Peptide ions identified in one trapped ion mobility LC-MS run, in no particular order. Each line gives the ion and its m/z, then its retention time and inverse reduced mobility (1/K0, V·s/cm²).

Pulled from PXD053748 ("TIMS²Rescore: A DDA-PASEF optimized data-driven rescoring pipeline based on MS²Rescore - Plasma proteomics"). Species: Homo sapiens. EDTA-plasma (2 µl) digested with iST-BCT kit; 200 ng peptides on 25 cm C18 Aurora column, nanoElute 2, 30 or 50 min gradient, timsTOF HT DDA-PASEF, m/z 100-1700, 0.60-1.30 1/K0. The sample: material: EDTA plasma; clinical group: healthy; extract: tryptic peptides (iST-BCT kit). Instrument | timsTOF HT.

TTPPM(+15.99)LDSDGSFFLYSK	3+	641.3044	29.7	0.897
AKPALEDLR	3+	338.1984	15.8	0.722
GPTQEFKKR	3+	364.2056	8.0	0.669
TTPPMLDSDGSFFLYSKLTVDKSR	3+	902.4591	30.8	1.014
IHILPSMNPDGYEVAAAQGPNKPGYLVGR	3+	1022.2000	27.3	1.137
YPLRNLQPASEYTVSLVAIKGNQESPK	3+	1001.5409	26.7	1.221
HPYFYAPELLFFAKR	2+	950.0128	31.6	1.240
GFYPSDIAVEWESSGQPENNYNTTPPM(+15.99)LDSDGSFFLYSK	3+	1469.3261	32.5	1.176
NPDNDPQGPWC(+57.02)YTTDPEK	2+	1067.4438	22.8	1.150
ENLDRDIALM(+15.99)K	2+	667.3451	17.8	0.977
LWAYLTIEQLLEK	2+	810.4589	33.5	1.085
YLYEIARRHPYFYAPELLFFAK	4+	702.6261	31.7	0.928
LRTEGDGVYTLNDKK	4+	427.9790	14.8	0.761
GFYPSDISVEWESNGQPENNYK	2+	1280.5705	28.1	1.259
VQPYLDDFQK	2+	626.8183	22.5	0.958
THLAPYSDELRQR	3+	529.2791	15.8	0.854
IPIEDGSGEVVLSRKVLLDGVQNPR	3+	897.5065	27.0	1.106
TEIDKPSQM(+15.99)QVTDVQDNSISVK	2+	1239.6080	19.3	1.254
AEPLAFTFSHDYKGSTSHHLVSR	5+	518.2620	20.9	0.806
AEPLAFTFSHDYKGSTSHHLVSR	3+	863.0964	20.9	1.055
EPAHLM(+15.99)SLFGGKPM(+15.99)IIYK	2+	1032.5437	25.3	1.219
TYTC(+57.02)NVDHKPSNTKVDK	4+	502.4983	9.3	0.800
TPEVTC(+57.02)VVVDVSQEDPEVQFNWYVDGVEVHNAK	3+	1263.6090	31.8	1.134
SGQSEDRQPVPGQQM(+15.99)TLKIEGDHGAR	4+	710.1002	15.2	0.937
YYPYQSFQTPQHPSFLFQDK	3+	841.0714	28.9	0.957
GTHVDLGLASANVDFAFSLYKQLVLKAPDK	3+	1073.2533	32.7	1.183
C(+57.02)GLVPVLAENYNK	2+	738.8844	27.1	1.002
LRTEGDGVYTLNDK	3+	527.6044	17.2	0.807
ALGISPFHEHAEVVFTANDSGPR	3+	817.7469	25.3	0.919
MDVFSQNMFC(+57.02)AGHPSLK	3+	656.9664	27.7	0.908
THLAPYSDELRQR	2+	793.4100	15.8	1.067